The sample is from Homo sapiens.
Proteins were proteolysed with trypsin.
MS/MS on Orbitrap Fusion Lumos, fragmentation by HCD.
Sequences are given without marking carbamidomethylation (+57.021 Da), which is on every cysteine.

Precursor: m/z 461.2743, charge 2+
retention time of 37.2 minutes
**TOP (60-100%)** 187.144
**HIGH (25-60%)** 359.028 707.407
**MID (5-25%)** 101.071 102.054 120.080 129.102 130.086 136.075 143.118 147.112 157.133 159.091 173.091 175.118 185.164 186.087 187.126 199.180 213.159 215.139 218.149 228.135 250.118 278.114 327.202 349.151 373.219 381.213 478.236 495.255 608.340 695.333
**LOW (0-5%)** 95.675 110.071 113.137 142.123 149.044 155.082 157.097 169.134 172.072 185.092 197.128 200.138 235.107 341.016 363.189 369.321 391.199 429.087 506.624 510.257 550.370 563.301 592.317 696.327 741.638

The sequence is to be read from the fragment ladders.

Converting the precursor at m/z 461.2743 (2+) to neutral mass gives 920.534 Da.

The y ladder begins at 19.018 (water plus a proton) and is read from the C-terminus:
y1 147.112: +128.094 = K
y2 218.149: +71.037 = A
y3 381.213: +163.064 = Y
y4 495.255: +114.042 = N
y5 608.340: +113.085 = L/I
y6 707.407: +99.067 = V
Taking the last y ion from MH+ leaves 214.13 = a gap that may be L/I + T (this step gives no order)

Reading, N- to C-terminus: (214.13 Da)VLNYAK (unresolved stretches are given as masses). Read L as L or I.

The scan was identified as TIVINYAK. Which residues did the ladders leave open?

TI accounts for the 214.13 gap (calc. 214.132).
The whole peptide comes to 920.533 Da, against 920.534 measured.

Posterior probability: 99%
Annotated peaks: 147.112 (y(1) +K) | 218.149 (y(2) +A) | 381.213 (y(3) +Y) | 495.255 (y(4) +N) | 608.340 (y(5) +I) | 707.407 (y(6) +V) | 215.139 (b(2) +TI) | 129.102 (y(1)-H2O) | 130.086 (y(1)-NH3) | 200.138 (y(2)-H2O) | 197.128 (b(2)-H2O) | 187.144 (a(2)) | 185.164 (internal IV-CO) | 213.159 (internal IV) | 228.135 (internal IN) | 235.107 (internal YA) | 250.118 (internal NY-CO) | 278.114 (internal NY) | 327.202 (internal VIN) | 349.151 (internal NYA) | 391.199 (internal INY) | 136.075 (immonium Y)